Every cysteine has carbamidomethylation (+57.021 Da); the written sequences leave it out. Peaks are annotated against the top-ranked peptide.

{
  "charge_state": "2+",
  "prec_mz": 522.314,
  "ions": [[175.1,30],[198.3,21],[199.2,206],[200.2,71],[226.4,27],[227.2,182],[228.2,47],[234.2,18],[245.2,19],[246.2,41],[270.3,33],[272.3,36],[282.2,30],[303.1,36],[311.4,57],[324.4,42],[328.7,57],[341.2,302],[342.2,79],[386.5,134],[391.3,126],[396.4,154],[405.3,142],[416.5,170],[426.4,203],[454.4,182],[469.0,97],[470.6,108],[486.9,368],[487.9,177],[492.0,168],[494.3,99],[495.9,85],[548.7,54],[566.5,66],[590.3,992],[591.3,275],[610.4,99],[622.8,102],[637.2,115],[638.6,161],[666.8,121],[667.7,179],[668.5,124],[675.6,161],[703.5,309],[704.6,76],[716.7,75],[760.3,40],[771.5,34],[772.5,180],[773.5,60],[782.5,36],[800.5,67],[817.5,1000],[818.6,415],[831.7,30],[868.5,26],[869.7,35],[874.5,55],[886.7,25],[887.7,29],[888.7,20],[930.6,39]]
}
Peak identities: 175.1 -> y1, 199.2 -> a2, 227.2 -> b2, 246.2 -> y2, 324.4 -> b3-17, 341.2 -> b3, 416.5 -> y4, 426.4 -> a4, 454.4 -> b4, 590.3 -> y6, 591.3 -> y6 isotope, 610.4 -> b6-18, 703.5 -> y7, 704.6 -> y7 isotope, 800.5 -> y8-17, 817.5 -> y8, 818.6 -> y8 isotope, 869.7 -> b9, 930.6 -> y9
Sequence: ILNISSGLAR
Confidence: 99%
Mods: none
Chemical formula: C45H82N14O14
Monoisotopic mass: 1042.6135 Da
Intensity explained: 55%
Cleavages seen: 7 of 9
Precursor neutral mass: 1042.613 Da
Residues whose order the peaks leave open: G7-L8

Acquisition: The protease used was trypsin. Which instrument? LTQ Orbitrap Velos. Low-resolution MS/MS; allow 0.5 m/z on fragment masses.